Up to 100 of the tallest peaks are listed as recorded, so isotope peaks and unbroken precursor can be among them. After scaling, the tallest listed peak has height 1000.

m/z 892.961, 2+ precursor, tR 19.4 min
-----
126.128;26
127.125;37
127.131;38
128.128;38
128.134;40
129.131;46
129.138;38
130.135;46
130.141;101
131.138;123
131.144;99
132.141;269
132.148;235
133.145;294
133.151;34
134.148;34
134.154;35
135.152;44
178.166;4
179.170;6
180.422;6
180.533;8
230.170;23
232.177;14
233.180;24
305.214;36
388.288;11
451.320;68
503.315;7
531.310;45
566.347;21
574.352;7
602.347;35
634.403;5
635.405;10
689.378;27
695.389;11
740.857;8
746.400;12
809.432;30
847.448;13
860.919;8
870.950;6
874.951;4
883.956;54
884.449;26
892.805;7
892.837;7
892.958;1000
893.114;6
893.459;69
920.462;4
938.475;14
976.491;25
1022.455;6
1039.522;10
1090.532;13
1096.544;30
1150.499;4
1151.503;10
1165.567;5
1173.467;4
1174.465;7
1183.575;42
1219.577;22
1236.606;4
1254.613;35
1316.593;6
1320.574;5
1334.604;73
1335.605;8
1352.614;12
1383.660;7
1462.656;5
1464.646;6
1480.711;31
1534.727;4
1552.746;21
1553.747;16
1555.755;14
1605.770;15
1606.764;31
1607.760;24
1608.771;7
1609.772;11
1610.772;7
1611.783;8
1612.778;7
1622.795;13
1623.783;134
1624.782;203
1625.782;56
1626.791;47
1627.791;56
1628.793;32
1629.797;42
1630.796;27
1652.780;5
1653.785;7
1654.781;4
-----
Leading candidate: [TMTpro]-PEASGTENEDK[TMTpro], almost certain, 99%
Molecular formula: C62[13C]14H123N15[15N]4O29; Share of listed intensity explained: 76%; Bond coverage: 10 of 10; Species: Mus musculus
Assignments: 126.13 -> reporter ion; 127.13 -> reporter ion; 127.13 -> reporter ion; 128.13 -> reporter ion; 128.13 -> reporter ion; 129.13 -> reporter ion; 129.14 -> reporter ion; 130.14 -> reporter ion; 130.14 -> reporter ion; 131.14 -> reporter ion; 131.14 -> reporter ion; 132.14 -> reporter ion; 132.15 -> reporter ion; 133.15 -> reporter ion; 133.15 -> reporter ion; 134.15 -> reporter ion; 134.15 -> reporter ion; 135.15 -> reporter ion; 305.21 -> whole tag; 451.32 -> y1; 503.32 -> a2; 531.31 -> b2; 566.35 -> y2; 574.35 -> a3; 602.35 -> b3; 689.38 -> b4; 695.39 -> y3; 746.40 -> b5; 809.43 -> y4; 847.45 -> b6; 883.96 -> precursor-H2O++; 892.96 -> precursor++; 893.46 -> precursor++ M+1; 920.46 -> y5-H2O; 938.48 -> y5; 976.49 -> b7; 1039.52 -> y6; 1090.53 -> b8; 1096.54 -> y7; 1165.57 -> y8-H2O; 1183.58 -> y8; 1219.58 -> b9; 1236.61 -> y9-H2O; 1254.61 -> y9; 1316.59 -> b10-H2O; 1334.60 -> b10; 1335.61 -> b10 M+1; 1383.66 -> y10

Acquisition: The sample was obtained from Mus musculus. Recorded for this sample: extract: streptavidin-enriched biotinylated proteins; fraction: fraction 1. Cleaved with trypsin. Fragmentation by HCD.